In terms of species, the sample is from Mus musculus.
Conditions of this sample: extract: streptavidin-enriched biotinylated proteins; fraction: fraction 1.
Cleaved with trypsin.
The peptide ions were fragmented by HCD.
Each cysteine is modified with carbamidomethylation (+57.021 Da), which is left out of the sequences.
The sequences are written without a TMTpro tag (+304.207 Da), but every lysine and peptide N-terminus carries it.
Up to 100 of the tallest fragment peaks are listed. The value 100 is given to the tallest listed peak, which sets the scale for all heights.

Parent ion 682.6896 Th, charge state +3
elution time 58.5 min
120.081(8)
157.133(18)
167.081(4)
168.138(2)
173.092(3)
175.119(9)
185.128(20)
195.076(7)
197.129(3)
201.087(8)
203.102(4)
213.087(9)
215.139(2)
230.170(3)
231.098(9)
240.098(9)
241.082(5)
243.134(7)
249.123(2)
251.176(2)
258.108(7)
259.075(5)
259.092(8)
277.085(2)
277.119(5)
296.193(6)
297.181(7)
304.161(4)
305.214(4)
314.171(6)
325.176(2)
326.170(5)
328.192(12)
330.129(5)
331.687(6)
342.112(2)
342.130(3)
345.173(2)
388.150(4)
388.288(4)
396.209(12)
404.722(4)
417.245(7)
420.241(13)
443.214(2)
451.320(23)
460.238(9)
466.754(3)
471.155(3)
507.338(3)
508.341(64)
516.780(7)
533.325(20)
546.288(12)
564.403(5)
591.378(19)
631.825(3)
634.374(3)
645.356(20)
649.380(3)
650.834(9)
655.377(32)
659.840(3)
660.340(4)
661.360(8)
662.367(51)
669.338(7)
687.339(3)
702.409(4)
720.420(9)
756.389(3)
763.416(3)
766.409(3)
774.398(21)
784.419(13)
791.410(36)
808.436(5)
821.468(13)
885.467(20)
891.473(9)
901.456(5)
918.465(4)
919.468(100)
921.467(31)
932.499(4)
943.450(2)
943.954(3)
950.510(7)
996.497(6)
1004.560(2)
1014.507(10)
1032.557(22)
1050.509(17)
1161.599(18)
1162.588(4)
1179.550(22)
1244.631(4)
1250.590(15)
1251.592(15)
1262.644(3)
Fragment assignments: 451.320 is y1, 508.341 is y2, 655.377 is y3, 328.192 is y3 2+, 784.419 is y4, 885.467 is y5, 1014.507 is y6, 420.241 is b1, 533.325 is b2, 662.367 is b3, 791.410 is b4, 919.468 is b5, 1032.557 is b6, 1161.599 is b7, 1262.644 is b8, 591.378 is y3-CH4SO, 296.193 is y3-CH4SO 2+, 720.420 is y4-CH4SO, 766.409 is y4-H2O, 821.468 is y5-CH4SO, 950.510 is y6-CH4SO, 996.497 is y6-H2O, 901.456 is b5-H2O, 1244.631 is b8-H2O, 634.374 is a3, 763.416 is a4, 891.473 is a5, 1004.560 is a6, 661.360 is precursor-CH4SO 3+, 203.102 is internal ET-CO, 213.087 is internal ET-H2O, 215.139 is internal LE-CO, 231.098 is internal ET, 240.098 is internal EQ-H2O, 241.082 is internal EE-H2O, 243.134 is internal LE, 258.108 is internal EQ, 259.075 is internal EM(ox)-H2O, 259.092 is internal EE, 277.085 is internal EM(ox), 305.214 is cleaved tag
Best match: DLEEQIETEM(ox)GK
Probability: 99%
Calculated monoisotopic mass: 2045.0484 Da
Share of listed intensity explained: 60%
Backbone bonds with an ion: 11 of 11
Species: Mus musculus
Residues the ladder does not order: none